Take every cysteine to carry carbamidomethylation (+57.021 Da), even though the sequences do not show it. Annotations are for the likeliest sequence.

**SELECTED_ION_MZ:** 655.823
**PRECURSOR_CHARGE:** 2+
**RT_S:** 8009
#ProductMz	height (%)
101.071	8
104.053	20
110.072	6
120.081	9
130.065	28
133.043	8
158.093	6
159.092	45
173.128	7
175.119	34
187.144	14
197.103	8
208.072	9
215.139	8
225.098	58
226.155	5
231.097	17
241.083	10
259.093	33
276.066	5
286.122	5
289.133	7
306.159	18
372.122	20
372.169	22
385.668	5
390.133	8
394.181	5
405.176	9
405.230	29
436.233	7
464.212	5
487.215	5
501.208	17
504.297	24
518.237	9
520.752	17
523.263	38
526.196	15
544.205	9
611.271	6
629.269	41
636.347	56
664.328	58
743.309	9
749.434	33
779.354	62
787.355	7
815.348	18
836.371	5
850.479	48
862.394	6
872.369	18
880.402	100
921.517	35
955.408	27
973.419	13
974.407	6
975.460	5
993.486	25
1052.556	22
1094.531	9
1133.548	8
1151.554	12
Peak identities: y1 +R 175.12 | y3 +FN 436.23 | y4 +S 523.26 | y5 +L 636.35 | y6 +I 749.43 | y7 +T 850.48 | y8 +A 921.52 | y9 +M 1052.56 | b2 +EE 259.09 | b3 +M 390.13 | y1-NH3 158.09 | b2-H2O 241.08 | b3-H2O 372.12 | b5-H2O 544.21 | a2 231.10 | immonium M 104.05 | immonium F 120.08
Leading candidate: EEMATILSFNR (prob. 65%); EEMATLLSFNR (prob. 30%)
Measured neutral mass: 1309.631 Da
Further peaks fit a co-eluting peptide: SHFEQWGTLTDCVVMR (3+, m/z 655.97): b2 225.10 | y2 306.16 | b3 372.17 | y3 405.23 | b4 501.21 | y4 504.30 | b5 629.27 | y5 664.33 | y6 779.35 | b6 815.35 | b7 872.37 | y7 880.40 | b8 973.42 | y8 993.49 | y9 1094.53 | y10 1151.55

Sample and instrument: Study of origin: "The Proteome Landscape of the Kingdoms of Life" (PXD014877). Recorded for this sample: organism: Gallus gallus; fraction: high-pH fraction 7. For digestion, trypsin was used. Data were collected with HCD fragmentation on Q Exactive.